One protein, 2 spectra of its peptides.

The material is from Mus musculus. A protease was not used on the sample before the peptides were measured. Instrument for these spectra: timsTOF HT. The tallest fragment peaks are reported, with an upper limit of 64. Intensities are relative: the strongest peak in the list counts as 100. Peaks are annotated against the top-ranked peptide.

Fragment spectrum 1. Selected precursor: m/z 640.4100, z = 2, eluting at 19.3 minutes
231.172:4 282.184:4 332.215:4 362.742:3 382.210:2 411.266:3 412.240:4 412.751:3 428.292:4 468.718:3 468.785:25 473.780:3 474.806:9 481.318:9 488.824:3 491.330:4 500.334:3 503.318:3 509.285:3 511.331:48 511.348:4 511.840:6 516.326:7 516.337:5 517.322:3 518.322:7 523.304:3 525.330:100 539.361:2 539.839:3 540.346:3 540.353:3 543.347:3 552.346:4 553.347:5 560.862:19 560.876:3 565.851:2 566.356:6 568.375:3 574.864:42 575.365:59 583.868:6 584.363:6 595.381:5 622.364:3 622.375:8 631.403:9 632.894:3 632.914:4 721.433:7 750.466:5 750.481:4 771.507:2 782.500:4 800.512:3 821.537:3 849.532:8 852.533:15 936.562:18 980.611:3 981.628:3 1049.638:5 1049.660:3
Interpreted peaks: 231.17 y2 | 282.18 b3-H2O | 411.27 b4-NH3 | 428.29 b4 | 468.79 b9++ | 481.32 y4 | 516.33 b10-H2O++ | 525.33 b10++ | 540.35 y10++ | 552.35 y5 | 565.85 b11-H2O++ | 566.36 b11-NH3++ | 574.86 b11++ | 575.37 b11++ isotope | 583.87 y11++ | 631.40 parent-H2O++ | 852.53 y8 | 936.56 b9 | 980.61 y9 | 1049.64 b10
Putative peptide: LSVKAKTAHIVL [very strong]

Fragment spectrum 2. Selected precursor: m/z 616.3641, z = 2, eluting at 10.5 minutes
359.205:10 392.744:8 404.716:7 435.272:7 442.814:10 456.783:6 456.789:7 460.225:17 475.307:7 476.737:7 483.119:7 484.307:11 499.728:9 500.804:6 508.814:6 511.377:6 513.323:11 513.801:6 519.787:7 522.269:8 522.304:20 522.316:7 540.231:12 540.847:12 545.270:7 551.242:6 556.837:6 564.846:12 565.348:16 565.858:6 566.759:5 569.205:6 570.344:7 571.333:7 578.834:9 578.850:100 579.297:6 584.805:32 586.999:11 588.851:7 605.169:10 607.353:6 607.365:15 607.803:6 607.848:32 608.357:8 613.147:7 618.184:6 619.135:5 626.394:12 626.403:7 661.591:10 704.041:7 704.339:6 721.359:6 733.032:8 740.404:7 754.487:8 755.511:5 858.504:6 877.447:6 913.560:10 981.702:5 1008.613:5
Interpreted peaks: 456.78 b8++ | 460.23 y5-H2O | 511.38 b4 | 513.80 b9-NH3++ | 522.30 b9++ | 570.34 b10-NH3++ | 578.85 b10++ | 607.35 parent-H2O++ | 607.85 parent-NH3++ | 626.39 b5 | 704.34 y7-NH3 | 721.36 y7 | 754.49 b6 | 877.45 y8
Putative peptide: KIIRDKGTMLG [very strong]

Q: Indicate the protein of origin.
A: Carbamoyl-phosphate synthase [ammonia], mitochondrial (Cps1, Q8C196).

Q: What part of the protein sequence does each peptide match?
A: LSVKAKTAHIVL (39-50), KIIRDKGTMLG (171-181).

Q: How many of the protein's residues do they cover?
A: 2% (23 of 1500 residues).